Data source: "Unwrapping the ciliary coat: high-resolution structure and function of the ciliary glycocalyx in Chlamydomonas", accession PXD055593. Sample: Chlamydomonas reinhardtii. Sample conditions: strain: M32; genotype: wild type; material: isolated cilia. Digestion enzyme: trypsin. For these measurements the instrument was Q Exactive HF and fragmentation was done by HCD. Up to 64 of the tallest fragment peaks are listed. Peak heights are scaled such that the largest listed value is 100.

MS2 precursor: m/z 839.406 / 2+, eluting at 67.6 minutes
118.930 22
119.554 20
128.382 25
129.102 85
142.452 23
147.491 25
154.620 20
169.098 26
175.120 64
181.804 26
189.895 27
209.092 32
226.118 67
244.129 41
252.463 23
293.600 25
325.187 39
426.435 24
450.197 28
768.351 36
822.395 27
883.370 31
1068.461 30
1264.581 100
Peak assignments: 169.098 = int(AP), 175.120 = y1, 226.118 = b2-H2O, 244.129 = b2, 325.187 = b3-H2O, 768.351 = y6, 1068.461 = y9, 1264.581 = y11
Candidate: DKVAPVGQDTFSEER
Assignment confidence: 0.90
Not ruled out: n/a
Calculated monoisotopic mass: 1676.8006 Da
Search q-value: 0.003
Protein match: Trichohyalin-plectin-homology domain-containing protein (CHLRE_02g078550v5, A0A2K3E0E3)
Protein positions: 17-31
Protein's organism: Chlamydomonas reinhardtii
Observed mass: 1676.797 Da